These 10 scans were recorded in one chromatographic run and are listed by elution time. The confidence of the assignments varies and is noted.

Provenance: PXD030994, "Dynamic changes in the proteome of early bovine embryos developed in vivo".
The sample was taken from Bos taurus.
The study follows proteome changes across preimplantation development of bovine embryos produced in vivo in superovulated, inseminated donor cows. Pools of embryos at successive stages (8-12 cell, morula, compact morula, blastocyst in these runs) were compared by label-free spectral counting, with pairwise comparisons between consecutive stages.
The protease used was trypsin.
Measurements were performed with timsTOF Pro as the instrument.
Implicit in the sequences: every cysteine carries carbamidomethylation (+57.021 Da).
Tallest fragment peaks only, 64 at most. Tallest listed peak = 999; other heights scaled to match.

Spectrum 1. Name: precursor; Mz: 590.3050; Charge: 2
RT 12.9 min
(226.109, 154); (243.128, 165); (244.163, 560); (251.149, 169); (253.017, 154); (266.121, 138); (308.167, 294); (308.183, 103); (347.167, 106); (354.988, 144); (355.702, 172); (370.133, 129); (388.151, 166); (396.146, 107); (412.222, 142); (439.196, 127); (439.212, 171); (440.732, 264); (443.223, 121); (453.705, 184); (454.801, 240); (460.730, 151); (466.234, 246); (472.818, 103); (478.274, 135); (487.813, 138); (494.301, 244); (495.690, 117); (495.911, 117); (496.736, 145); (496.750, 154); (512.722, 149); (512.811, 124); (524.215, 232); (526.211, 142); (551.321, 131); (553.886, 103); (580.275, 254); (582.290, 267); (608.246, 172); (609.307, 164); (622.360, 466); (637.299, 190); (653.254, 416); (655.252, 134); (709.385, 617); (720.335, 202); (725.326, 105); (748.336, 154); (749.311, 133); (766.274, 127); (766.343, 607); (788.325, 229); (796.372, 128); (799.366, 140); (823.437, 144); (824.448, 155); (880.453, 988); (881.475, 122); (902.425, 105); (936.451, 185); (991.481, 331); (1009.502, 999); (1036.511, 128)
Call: GIEGNSAGHLPK, probability 99%
Mods: none | Share of listed intensity explained: 41% | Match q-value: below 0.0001
Ions assigned: y2 (244.163), AGH internal (266.121), GHL internal (308.167), y8^2 (412.222), y9^2 (440.732), y4 (494.301), y10-NH3^2 (496.736), y5 (551.321), y6 (622.360), y7 (709.385), y8 (823.437), y9 (880.453), b10 (936.451), y10-H2O (991.481), y10 (1009.502)

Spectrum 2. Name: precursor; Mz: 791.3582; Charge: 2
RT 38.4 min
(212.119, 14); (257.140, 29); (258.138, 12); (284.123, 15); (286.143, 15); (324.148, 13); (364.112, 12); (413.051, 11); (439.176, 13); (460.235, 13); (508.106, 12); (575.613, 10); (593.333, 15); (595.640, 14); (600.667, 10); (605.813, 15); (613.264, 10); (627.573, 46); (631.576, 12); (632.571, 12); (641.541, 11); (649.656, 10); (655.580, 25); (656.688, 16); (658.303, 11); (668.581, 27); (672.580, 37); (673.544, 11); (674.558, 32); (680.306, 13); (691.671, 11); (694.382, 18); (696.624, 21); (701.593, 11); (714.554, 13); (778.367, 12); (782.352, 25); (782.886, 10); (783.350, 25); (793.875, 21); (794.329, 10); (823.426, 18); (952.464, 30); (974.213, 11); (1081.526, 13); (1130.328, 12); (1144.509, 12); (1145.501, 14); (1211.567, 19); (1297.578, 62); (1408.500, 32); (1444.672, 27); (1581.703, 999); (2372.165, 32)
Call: HFSEEEETVTAFR, probability 90%
Mods: none | Share of listed intensity explained: 61% | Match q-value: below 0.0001
Ions assigned: a2 (257.140), y5 (593.333), y6 (694.382), p-H2O^2 (782.352), y7 (823.426), y8 (952.464), y11 (1297.578), p (1581.703)

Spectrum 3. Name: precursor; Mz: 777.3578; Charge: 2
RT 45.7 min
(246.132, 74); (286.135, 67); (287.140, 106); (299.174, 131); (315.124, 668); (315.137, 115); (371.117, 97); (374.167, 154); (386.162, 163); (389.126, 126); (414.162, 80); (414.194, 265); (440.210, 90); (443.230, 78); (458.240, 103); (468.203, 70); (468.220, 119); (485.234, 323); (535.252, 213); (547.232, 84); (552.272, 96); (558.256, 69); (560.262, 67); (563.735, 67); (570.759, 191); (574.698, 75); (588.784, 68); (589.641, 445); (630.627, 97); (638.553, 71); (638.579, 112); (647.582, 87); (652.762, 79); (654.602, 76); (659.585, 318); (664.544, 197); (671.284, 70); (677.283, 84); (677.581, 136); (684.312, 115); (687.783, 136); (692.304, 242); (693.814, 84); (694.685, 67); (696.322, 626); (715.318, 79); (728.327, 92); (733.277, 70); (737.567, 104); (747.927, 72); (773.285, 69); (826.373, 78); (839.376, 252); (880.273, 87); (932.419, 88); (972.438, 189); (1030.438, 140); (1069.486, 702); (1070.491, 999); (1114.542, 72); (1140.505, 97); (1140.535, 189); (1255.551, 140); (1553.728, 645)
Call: VAQDAPFEGSTEFR, probability 99%
Mods: none | Share of listed intensity explained: 34% | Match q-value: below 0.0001
Ions assigned: b3 (299.174), PFE internal (374.167), AQDA internal (386.162), b4 (414.194), b5-NH3 (468.203), b5 (485.234), y9^2 (535.252), y4 (552.272), y10^2 (570.759), y12^2 (692.304), y6 (696.322), y8 (972.438), y9 (1069.486), y10 (1140.535), y11 (1255.551)

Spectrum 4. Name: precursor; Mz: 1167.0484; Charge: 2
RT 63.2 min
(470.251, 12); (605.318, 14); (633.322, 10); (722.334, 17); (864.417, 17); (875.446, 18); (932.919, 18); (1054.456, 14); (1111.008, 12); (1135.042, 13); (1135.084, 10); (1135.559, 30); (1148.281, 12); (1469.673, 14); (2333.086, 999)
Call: ILQDYIEHQVDDAAM[Oxidation]ASAAQK, probability 60%
Ions assigned: b5 (633.322), y9 (864.417), b7 (875.446), b12 (1469.673)

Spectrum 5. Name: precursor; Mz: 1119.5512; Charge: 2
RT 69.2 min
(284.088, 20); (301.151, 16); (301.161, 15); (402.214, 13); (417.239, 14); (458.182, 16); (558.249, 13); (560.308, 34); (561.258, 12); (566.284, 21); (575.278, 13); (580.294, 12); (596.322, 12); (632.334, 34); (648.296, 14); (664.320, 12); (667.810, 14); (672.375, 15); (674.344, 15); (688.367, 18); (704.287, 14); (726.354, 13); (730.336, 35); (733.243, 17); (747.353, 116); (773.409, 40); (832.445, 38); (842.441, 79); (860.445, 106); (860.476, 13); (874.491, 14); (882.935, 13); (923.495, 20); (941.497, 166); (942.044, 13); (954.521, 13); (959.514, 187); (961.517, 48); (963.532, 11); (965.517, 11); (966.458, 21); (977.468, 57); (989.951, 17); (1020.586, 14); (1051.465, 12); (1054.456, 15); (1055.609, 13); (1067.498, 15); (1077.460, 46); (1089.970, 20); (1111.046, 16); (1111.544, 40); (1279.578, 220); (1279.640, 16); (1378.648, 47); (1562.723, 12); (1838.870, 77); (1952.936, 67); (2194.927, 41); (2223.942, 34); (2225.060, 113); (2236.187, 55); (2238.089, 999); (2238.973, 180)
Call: VSVNPSYLVPESDYSNNVVR, probability 90%
Mods: none | Share of listed intensity explained: 67% | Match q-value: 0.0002
Ions assigned: SVN internal (301.151), PSYLV internal (560.308), b6-H2O (566.284), y6 (688.367), b7-NH3 (730.336), b7 (747.353), a8 (832.445), b8-H2O (842.441), b8 (860.445), b9-H2O (941.497), b9 (959.514), y8 (966.458), p-NH3^2 (1111.046), p-NH3^2 13C (1111.544), y11 (1279.578), y12 (1378.648), y16 (1838.870), y17 (1952.936), p (2238.089)

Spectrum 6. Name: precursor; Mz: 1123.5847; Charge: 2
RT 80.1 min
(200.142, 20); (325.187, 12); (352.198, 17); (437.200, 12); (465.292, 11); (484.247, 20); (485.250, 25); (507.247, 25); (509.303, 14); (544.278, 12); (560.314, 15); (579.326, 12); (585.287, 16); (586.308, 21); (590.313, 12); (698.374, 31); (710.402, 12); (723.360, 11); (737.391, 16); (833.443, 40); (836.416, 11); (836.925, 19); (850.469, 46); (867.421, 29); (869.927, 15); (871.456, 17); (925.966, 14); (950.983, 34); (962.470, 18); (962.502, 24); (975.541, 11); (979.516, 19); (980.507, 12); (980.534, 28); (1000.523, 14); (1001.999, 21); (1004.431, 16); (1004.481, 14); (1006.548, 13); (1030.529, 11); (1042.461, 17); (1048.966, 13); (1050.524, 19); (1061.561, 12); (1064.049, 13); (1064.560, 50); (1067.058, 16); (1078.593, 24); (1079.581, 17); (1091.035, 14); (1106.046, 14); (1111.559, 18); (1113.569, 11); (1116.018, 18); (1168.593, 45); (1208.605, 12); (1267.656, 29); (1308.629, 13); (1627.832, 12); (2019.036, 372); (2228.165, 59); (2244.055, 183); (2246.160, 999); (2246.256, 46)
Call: NLPAINNLEVGGDIQLTHVQT, probability 99%
Mods: none | Share of listed intensity explained: 65% | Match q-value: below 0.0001
Ions assigned: a2 (200.142), b3 (325.187), LTH internal (352.198), y4 (484.247), b5 (509.303), y5 (585.287), y6 (698.374), b7 (737.391), b8-NH3 (833.443), b8 (850.469), y17^2 (925.966), b9-NH3 (962.502), b9 (979.516), b10-NH3 (1061.561), b20^2 (1064.049), b10 (1078.593), y10 (1111.559), y11 (1168.593), y12 (1267.656), y19 (2019.036), p (2246.160)

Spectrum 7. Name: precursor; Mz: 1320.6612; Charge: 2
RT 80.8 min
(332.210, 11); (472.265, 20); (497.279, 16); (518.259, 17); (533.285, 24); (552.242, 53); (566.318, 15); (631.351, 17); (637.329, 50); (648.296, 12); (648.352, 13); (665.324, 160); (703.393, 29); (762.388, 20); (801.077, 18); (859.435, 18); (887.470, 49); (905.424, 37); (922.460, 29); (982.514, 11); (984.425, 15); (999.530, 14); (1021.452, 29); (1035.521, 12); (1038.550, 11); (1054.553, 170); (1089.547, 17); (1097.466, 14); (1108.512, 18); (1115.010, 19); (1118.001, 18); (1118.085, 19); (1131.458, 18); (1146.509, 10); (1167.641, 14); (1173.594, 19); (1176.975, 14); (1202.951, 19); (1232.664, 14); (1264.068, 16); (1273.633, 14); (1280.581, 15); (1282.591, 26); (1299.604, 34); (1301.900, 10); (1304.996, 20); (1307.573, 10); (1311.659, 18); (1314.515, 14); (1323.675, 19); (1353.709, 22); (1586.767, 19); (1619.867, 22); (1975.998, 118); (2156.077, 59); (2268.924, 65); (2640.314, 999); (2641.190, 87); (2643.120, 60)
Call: FFQELPGSDPGLNAIPAPSAAASAVGR, probability 90%
Mods: none | Share of listed intensity explained: 63% | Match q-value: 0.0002
Ions assigned: FQEL internal (518.259), b4 (552.242), y7 (631.351), a5 (637.329), b5-NH3 (648.296), b5 (665.324), y19-NH3^2 (859.435), b9 (1021.452), y12 (1054.553), y13 (1167.641), y25^2 (1173.594), p-H2O^2 (1311.659), b15 (1586.767), y18 (1619.867), y22 (1975.998), p (2640.314)

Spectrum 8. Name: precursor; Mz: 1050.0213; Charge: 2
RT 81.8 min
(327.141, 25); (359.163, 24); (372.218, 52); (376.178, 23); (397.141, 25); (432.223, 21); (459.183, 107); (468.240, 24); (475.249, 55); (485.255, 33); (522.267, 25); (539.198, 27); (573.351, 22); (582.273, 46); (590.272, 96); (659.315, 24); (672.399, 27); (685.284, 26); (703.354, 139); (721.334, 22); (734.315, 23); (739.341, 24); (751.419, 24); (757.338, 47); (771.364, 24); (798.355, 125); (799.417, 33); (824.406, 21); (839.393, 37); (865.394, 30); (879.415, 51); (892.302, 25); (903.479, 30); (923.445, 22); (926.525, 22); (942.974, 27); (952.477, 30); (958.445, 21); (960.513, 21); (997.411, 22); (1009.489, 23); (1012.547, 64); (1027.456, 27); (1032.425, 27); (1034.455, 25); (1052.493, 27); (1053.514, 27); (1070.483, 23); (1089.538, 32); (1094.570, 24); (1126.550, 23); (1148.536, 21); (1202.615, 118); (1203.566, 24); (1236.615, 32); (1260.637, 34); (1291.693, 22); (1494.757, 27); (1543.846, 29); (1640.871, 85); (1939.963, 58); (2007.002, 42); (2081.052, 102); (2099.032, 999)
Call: GTGQDPELVADSILIDVNDK, probability 90%
Mods: none | Share of listed intensity explained: 56% | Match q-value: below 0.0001
Ions assigned: y3 (376.178), b5 (459.183), y4 (475.249), b6-NH3 (539.198), y5 (590.272), b7 (685.284), y6 (703.354), b8 (798.355), y7-NH3 (799.417), b9-H2O (879.415), y11 (1202.615), y14 (1543.846), y15 (1640.871), p (2099.032)

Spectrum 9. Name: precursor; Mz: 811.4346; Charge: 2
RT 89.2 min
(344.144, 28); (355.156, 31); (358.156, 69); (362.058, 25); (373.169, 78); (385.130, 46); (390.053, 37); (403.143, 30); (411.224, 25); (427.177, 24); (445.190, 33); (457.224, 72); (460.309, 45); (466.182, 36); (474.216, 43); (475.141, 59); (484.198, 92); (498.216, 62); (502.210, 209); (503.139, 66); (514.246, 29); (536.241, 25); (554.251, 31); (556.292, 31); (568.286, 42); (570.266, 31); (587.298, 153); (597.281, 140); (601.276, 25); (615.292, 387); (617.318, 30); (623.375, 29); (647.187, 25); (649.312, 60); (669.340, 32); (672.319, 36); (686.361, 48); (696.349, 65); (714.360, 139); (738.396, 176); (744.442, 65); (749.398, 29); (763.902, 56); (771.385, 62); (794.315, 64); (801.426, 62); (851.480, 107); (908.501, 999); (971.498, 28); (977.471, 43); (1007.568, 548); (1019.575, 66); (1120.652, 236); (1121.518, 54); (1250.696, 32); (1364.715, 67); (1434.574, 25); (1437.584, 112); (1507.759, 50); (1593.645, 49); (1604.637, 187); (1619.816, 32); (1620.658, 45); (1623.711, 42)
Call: SAVDELVGIDYSLLK, probability 99%
Mods: none | Share of listed intensity explained: 67% | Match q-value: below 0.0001
Ions assigned: VDE internal (344.144), b4-H2O (355.156), DEL internal (358.156), b4 (373.169), VDEL internal (457.224), y4 (460.309), a5 (474.216), b5-H2O (484.198), b5 (502.210), a6 (587.298), b6-H2O (597.281), b6 (615.292), y5 (623.375), a7 (686.361), b7-H2O (696.349), b7 (714.360), y6 (738.396), b8 (771.385), y7 (851.480), y8 (908.501), y9 (1007.568), y10 (1120.652), y12 (1364.715)

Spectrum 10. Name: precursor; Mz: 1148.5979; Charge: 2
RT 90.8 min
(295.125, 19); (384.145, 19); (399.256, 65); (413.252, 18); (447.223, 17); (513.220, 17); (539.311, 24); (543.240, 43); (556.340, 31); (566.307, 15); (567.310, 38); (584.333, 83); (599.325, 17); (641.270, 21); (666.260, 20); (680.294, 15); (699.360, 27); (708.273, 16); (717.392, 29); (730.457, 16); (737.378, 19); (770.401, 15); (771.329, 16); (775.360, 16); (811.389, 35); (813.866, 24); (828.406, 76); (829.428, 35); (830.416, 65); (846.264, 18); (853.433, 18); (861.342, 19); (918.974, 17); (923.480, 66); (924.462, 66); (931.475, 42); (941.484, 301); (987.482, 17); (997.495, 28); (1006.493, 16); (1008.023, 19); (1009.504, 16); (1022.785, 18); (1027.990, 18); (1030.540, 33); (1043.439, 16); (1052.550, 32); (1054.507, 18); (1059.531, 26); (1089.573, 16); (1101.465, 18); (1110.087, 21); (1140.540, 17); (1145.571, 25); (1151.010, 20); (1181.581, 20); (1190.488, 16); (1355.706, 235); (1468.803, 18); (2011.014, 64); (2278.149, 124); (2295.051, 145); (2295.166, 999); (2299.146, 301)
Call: TALINADELPIDVTGGEALLDR, probability 90%
Mods: none | Share of listed intensity explained: 32% | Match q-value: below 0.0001
Ions assigned: b4 (399.256), a6 (556.340), b6-NH3 (567.310), b6 (584.333), b7 (699.360), b8 (828.406), b9-H2O (923.480), b9-NH3 (924.462), y9 (931.475), b9 (941.484), y19-NH3^2 (997.495), y10 (1030.540), y11 (1145.571), y13 (1355.706), y14 (1468.803), y19 (2011.014)